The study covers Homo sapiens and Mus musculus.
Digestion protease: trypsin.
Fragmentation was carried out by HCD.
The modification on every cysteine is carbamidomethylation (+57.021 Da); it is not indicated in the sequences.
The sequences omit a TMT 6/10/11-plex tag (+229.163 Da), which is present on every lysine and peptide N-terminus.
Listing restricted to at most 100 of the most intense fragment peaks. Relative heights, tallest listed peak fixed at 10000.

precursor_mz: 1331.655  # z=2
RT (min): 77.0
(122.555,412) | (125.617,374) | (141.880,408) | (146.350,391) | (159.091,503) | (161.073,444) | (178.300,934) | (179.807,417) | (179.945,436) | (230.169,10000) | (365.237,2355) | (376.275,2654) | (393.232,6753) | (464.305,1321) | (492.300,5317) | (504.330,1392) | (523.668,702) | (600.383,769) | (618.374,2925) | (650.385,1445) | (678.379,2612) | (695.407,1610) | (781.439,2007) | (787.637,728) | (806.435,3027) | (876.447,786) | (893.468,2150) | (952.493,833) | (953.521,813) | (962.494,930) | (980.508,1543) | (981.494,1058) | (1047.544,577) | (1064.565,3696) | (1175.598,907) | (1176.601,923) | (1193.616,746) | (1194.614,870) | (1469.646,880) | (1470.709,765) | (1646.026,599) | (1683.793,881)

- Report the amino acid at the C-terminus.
  Lysine, symbol K.

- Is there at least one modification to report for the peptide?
  No reportable modification.

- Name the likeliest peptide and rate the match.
  YVWQSSPYNDEPWYNQK (0.99)

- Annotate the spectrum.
  159.091,Imm-W
230.169,whole tag
365.237,a1+
376.275,y1+
393.232,b1+
464.305,a2+
492.300,b2+
504.330,y2+
618.374,y3+
650.385,a3+
678.379,b3+
781.439,y4+
806.435,b4+
876.447,b5-NH3+
893.468,b5+
962.494,b6-H2O+
980.508,b6+
1047.544,y6-NH3+
1064.565,y6+
1175.598,y7-H2O+
1176.601,y7-H2O+ 13C
1193.616,y7+
1194.614,y7+ 13C

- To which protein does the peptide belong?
  Phospholipid-transporting ATPase 11C (Atp11c, Q9QZW0, Mus musculus), residues 311 to 327.

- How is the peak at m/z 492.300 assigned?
  The identity of the m/z 492.300 peak is b2+: the first 2 residues (YV), charge 1+.

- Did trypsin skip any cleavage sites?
  Zero.